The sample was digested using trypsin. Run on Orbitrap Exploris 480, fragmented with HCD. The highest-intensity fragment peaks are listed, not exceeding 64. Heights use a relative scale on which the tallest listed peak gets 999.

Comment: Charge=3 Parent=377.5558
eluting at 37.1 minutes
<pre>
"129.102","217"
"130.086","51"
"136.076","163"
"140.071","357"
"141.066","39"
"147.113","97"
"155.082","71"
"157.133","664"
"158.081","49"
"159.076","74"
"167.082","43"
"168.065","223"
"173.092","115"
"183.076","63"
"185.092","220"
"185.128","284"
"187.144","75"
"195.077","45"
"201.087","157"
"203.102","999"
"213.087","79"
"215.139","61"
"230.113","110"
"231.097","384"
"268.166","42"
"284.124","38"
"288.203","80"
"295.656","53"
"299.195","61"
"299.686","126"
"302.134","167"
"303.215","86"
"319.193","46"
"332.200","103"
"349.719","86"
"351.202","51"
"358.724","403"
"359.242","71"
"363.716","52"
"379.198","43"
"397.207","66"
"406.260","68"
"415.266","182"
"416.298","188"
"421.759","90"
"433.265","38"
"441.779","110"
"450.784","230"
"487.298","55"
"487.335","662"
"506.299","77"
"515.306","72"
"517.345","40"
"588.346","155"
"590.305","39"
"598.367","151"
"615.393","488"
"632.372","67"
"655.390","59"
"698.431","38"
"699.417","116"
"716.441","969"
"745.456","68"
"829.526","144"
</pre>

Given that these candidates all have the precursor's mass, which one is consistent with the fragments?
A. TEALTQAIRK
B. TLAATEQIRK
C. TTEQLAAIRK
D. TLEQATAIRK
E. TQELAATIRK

Candidate A. Totals of matched b and y ions: 13 for A, 5 for B, 6 for C, 6 for D and 6 for E.

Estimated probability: 0.99
Ion assignments: y1-H2O (129.102), y1-NH3 (130.086), y1 (147.113), internal AL-CO (157.133), internal EA-CO (173.092), internal EA-H2O (183.076), internal AL (185.128), internal LT-CO (187.144), internal EA (201.087), a2 (203.102), b2-H2O (213.087), internal LT (215.139), internal TQ (230.113), b2 (231.097), b3-H2O (284.124), y5-NH3++ (299.686), b3 (302.134), y2 (303.215), y6-H2O++ (349.719), y6++ (358.724), b4-H2O (397.207), y7-H2O++ (406.260), y7++ (415.266), y3 (416.298), y8-H2O++ (441.779), y8++ (450.784), y4 (487.335), y9-H2O++ (506.299), y9++ (515.306), y5-NH3 (598.367), y5 (615.393), y6-H2O (698.431), y6-NH3 (699.417), y6 (716.441), y7 (829.526)